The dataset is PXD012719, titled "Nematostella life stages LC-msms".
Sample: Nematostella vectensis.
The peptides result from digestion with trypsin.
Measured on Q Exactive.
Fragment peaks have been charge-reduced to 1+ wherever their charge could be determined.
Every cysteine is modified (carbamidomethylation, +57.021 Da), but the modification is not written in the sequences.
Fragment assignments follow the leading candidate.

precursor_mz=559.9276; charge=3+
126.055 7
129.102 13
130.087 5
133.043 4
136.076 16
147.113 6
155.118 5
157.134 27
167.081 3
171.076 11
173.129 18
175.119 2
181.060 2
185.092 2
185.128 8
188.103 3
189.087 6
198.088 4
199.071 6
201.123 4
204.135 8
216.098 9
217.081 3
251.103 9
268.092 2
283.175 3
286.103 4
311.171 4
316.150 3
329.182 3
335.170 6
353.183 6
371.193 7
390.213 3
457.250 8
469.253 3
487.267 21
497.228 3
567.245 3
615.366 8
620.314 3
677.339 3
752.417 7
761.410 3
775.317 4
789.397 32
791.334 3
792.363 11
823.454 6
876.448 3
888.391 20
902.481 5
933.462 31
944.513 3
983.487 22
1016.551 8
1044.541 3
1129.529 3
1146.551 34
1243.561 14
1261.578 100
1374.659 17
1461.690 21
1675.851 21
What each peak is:
y(1)-18: 129.102
y(1)-17: 130.087
Imm-C(cam): 133.043
Imm-Y: 136.076
y(1): 147.113
int SI-28: 173.129
a(2): 189.087
b(2)-18: 199.071
int SI: 201.123
y(2): 204.135
b(2): 217.081
b(3)-18: 286.103
int SID: 316.150
y(3): 390.213
y(4)-18: 469.253
y(4): 487.267
int CAHK: 497.228
y(5): 615.366
y(6): 752.417
y(7): 823.454
y(8): 983.487
y(9)-17: 1129.529
y(9): 1146.551
y(10)-18: 1243.561
y(10): 1261.578
y(11): 1374.659
y(12): 1461.690
First choice: ESSIDYCAHKPWGK
Match confidence: 99%
Modifications: only the fixed ones; Molecular formula: C74H108N20O23S; Calculated mass: 1676.7617 Da; Cleavages seen: 12 of 13; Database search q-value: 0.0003; Protein's organism: Nematostella vectensis; Measured neutral mass: 1676.761 Da